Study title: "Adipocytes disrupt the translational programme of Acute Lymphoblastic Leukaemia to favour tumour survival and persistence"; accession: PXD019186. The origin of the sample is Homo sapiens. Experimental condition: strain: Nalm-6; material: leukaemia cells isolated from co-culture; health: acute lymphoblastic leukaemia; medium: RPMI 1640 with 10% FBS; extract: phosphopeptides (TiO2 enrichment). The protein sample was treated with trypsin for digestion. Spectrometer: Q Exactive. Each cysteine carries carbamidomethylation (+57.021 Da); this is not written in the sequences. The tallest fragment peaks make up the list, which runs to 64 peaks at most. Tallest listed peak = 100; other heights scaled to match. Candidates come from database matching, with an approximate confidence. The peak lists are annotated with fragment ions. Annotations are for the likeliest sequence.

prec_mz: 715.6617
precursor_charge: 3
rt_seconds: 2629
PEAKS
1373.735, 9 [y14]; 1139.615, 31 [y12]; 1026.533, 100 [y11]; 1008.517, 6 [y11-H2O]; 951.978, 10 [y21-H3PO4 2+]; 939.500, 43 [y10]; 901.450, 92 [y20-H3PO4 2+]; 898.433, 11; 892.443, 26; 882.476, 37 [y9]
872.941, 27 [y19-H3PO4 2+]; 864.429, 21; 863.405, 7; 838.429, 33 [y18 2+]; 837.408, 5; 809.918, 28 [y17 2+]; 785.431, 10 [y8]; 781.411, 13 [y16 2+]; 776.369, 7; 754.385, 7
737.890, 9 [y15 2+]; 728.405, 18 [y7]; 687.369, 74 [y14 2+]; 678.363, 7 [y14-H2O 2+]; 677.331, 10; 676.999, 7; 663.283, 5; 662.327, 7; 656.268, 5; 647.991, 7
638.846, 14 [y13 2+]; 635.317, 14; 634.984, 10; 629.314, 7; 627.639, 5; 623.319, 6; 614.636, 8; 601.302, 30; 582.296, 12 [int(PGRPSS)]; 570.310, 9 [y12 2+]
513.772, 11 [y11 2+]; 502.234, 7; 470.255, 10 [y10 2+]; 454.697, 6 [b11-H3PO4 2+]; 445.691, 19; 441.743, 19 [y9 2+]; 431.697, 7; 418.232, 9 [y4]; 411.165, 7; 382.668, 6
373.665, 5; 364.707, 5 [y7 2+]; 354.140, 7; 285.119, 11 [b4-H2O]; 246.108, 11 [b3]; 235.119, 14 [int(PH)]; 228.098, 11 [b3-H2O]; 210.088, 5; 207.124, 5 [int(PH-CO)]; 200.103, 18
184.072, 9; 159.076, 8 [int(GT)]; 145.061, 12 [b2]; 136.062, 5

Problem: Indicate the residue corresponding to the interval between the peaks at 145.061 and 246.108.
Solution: Gap 101.047: threonine (T), residue mass 101.048.

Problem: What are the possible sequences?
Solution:
1. SGTGS(ph)GGSTPHISGPGPGRPSSK - 99%

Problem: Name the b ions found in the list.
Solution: b2 and b3.